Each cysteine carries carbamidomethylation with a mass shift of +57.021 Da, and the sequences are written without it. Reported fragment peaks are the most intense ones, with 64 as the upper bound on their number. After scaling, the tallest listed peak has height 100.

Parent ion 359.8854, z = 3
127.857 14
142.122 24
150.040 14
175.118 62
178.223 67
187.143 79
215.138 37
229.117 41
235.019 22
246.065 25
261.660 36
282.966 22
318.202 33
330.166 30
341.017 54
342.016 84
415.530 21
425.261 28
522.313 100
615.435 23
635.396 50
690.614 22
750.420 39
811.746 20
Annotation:
ion	m/z
y1	175.12
y3	425.26
y4	522.31
y4++	261.66
y5	635.40
y5++	318.20
y6	750.42
b2	215.14
a2	187.14
internal-LD	229.12
internal-TLD	330.17
Candidate sequences:
1) LTLDLPHLR (0.99)
PTMs: none; Formula: C49H84N14O13; Theoretical neutral mass: 1076.6342 Da; Precursor error: +0.1 ppm; Matched intensity: 56%; Backbone bonds with an ion: 6 of 8; Organism: Mycolicibacterium smegmatis

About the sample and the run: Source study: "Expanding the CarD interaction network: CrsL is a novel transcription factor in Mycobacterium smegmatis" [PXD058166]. The origin of the sample is Mycolicibacterium smegmatis. Sample conditions: material: cells; genotype: CarD-FLAG; treatment: anhydrotetracycline induction; dose: 1 ng/mL anhydrotetracycline; time: stationary phase (24 h); medium: Middlebrook 7H9 with 0.2% glycerol and 0.05% Tween 80; extract: anti-FLAG immunoprecipitation eluate. Digestion was done with trypsin. Acquisition details: instrument Orbitrap Fusion Lumos, fragmentation HCD.